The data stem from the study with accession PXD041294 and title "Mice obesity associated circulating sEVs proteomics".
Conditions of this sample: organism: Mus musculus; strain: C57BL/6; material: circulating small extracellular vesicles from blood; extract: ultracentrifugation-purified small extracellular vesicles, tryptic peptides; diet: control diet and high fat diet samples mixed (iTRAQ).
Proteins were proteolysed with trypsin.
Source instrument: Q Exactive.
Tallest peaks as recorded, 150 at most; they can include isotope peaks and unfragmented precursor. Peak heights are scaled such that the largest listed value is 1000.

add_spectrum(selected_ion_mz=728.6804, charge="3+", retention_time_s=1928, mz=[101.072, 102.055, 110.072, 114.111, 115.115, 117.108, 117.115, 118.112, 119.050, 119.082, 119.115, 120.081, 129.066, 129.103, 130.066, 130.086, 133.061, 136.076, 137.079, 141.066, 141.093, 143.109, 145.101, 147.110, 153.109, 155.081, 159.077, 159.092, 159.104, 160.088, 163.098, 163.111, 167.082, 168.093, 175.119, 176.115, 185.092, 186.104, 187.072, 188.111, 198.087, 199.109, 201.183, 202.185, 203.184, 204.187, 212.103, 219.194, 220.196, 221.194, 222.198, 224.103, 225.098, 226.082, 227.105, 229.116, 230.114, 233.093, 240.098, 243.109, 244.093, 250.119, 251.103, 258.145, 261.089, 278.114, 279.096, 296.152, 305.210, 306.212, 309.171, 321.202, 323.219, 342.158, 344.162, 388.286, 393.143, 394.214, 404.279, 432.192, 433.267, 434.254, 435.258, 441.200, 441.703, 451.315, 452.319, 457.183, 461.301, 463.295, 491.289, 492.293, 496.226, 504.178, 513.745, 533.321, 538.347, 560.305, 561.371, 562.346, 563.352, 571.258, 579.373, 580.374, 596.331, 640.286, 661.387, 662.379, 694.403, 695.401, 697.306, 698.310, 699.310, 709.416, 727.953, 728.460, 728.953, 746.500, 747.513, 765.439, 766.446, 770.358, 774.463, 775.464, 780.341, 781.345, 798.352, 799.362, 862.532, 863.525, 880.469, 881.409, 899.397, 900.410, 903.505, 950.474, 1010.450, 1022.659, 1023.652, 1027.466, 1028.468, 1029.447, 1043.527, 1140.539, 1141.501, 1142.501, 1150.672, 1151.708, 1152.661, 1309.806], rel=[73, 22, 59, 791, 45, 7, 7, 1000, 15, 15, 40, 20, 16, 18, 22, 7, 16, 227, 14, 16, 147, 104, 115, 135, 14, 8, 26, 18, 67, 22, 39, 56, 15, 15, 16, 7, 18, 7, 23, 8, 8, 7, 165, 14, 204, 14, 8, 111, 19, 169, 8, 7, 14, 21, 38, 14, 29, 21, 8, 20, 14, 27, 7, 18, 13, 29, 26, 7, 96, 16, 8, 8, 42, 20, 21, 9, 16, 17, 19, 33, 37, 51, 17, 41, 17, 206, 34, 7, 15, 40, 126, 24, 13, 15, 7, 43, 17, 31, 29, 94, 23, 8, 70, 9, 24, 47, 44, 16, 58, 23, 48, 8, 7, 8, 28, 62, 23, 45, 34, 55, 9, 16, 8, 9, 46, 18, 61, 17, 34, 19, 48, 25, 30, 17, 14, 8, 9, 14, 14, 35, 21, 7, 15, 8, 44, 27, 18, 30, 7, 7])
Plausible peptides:
1) [+304.2054]-WC[+45.9877]GTTQNYDADQK[+304.2054] (fairly confident, 90%)
Neutral mass: 2183.019 Da
Peak identities:
451.315: y1
579.373: y2
694.403: y3
765.439: y4
880.469: y5
1043.527: y6
491.289: b1
640.286: b2
697.306: b3
798.352: b4
899.397: b5
1027.466: b6
1141.501: b7
562.346: y2-NH3
1140.539: y7-NH3
780.341: b4-H2O
463.295: a1
770.358: a4
101.072: immonium Q
136.076: immonium Y
159.092: immonium W
305.210: tag ion
114.111: reporter ion
115.115: reporter ion
117.108: reporter ion
117.115: reporter ion
118.112: reporter ion
119.115: reporter ion
137.079: immonium Y isotope
306.212: tag ion isotope
452.319: y1 isotope
492.293: b1 isotope
563.352: y2-NH3 isotope
580.374: y2 isotope
695.401: y3 isotope
698.310: b3 isotope
699.310: b3 2nd isotope
766.446: y4 isotope
781.345: b4-H2O isotope
799.362: b4 isotope
1028.468: b6 isotope
1142.501: b7 isotope